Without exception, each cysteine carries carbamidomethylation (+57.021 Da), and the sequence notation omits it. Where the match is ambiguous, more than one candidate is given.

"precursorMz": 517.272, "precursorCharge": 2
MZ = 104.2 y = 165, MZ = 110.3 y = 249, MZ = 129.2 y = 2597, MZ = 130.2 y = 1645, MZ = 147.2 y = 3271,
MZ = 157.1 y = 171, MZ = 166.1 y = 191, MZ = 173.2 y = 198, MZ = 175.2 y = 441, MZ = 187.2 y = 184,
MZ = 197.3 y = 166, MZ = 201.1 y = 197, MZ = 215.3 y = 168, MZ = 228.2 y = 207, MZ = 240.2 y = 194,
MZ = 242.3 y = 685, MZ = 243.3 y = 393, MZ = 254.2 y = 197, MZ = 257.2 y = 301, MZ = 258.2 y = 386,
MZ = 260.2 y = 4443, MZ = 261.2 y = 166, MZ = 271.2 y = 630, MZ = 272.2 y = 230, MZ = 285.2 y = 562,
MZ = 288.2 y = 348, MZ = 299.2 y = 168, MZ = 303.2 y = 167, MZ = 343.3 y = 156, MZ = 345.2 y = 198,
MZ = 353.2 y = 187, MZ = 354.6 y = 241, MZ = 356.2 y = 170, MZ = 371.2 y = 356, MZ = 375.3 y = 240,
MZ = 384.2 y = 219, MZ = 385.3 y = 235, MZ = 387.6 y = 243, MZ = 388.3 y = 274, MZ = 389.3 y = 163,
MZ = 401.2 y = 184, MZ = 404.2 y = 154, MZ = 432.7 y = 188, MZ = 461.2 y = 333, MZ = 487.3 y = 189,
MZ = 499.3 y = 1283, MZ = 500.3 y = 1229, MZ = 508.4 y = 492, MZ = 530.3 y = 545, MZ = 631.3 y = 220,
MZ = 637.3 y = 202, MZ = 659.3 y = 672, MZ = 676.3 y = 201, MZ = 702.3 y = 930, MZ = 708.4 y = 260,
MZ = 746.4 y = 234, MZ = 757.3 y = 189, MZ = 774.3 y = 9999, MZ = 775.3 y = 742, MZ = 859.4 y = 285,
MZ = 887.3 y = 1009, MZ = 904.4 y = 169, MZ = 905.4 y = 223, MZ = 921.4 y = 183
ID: MRIEEDLK (99%)
Modifications: none
Chemical formula: C43H76N12O15S
Intensity explained: 63%
Bonds covered: 5 of 7
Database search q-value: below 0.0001
Neutral mass: 1032.529 Da
Residues whose order the peaks leave open: M1-R2, I3-E4
Fragment ions:
774.3,b6
260.2,y2
147.2,y1
129.2,y1-H2O
887.3,b7
775.3,b6 iso1
242.3,y2-H2O
659.3,b5
271.2,b2-NH3
530.3,b4
508.4,prec-H2O²⁺
288.2,b2
375.3,y3
631.3,a5
384.2,b3-NH3

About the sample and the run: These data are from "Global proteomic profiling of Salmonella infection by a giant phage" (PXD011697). The material is from Salmonella phage SPN3US. Sample conditions: material: cells; medium: M9CA medium with glucose. The protein sample was treated with trypsin for digestion. The mass spectrometer was Orbitrap Fusion Lumos. Low-resolution MS/MS; allow 0.5 m/z on fragment masses.